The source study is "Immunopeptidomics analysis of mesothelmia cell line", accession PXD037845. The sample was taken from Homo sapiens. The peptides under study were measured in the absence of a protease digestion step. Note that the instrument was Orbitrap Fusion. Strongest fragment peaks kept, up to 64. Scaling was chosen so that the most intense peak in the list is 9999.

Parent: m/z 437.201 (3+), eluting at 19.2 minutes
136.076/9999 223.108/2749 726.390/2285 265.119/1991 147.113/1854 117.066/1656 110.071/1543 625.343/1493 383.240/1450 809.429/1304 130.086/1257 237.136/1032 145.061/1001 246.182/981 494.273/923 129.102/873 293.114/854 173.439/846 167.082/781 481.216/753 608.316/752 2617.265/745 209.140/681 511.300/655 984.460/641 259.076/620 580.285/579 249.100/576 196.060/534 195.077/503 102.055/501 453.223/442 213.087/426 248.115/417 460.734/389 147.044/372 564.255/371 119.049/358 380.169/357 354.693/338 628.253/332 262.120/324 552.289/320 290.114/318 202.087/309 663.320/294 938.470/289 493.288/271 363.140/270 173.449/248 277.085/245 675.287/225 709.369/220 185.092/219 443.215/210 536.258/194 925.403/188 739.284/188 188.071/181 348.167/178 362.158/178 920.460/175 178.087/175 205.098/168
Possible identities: {"GSYEM(+15.99)TNQHVK": "high"}
Chemical formula: C54H84N16O20S
Bond coverage: 7 of 10
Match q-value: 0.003
From protein: CTD small phosphatase-like protein 2 (CTDSPL2, Q05D32)
Position in protein: 111-121
Species: Homo sapiens
Observed mass: 1308.581 Da
Order not shown by the fragments: G1-S2, Y3-M5
Peak identities: {"102.055": "imm E", "110.071": "imm H", "117.066": "a2", "129.102": "y1-H2O", "130.086": "y1-NH3", "136.076": "imm Y", "145.061": "b2", "147.113": "y1", "209.140": "internal-HV-CO", "237.136": "internal-HV", "246.182": "y2", "259.076": "internal-EM(+15.99)-H2O", "265.119": "internal-YE-CO", "277.085": "internal-EM(+15.99)", "290.114": "b3-H2O", "293.114": "internal-YE", "354.693": "y6-H2O^2", "380.169": "internal-NQH", "383.240": "y3", "481.216": "internal-TNQH", "493.288": "y4-H2O", "494.273": "y4-NH3", "511.300": "y4", "608.316": "y5-NH3", "625.343": "y5", "709.369": "y6-NH3", "726.390": "y6", "809.429": "y7-CH4SO", "938.470": "y8-CH4SO", "984.460": "y8-H2O"}